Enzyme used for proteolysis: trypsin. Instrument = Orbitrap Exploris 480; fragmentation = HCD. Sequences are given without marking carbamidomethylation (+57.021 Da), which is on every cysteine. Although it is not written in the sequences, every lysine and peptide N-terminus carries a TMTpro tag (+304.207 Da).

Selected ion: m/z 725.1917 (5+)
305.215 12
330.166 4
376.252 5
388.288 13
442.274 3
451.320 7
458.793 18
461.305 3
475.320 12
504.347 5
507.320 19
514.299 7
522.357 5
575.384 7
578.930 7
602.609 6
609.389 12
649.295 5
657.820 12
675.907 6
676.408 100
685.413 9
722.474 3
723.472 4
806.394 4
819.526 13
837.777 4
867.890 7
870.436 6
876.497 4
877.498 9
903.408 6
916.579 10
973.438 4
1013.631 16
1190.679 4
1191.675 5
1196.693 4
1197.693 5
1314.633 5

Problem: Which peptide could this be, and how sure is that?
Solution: HGCFPEGRS[+79.9663]PPGAAASAAAKPPPLSAK, probability 0.99

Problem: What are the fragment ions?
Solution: 305.215 [cleaved tag] | 330.166 [b3(2+)] | 442.274 [b1] | 451.320 [y1] | 458.793 [y6(2+)] | 504.347 [y2-18] | 507.320 [y7(2+)] | 522.357 [y2] | 575.384 [AAK internal] | 578.930 [b13(3+)] | 602.609 [b14(3+)] | 609.389 [y3] | 657.820 [b9-98(2+)] | 722.474 [y4] | 723.472 [y8(2+)] | 806.394 [b4] | 819.526 [y5] | 867.890 [b13(2+)] | 870.436 [b20(3+)] | 903.408 [b14(2+)] | 916.579 [y6] | 973.438 [b16-18(2+)] | 1013.631 [y7] | 1314.633 [b9-98]

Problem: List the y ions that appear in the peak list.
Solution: y1, y2, y3, y4, y5, y6, y7 and y8.

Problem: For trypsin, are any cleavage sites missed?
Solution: 1, on the C-terminal side of R8.

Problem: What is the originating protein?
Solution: Interferon regulatory factor 2-binding protein 2 (IRF2BP2, Q7Z5L9), residues 63 to 89.

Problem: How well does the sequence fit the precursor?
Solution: Calc. m/z 725.1894, error +3.1 ppm.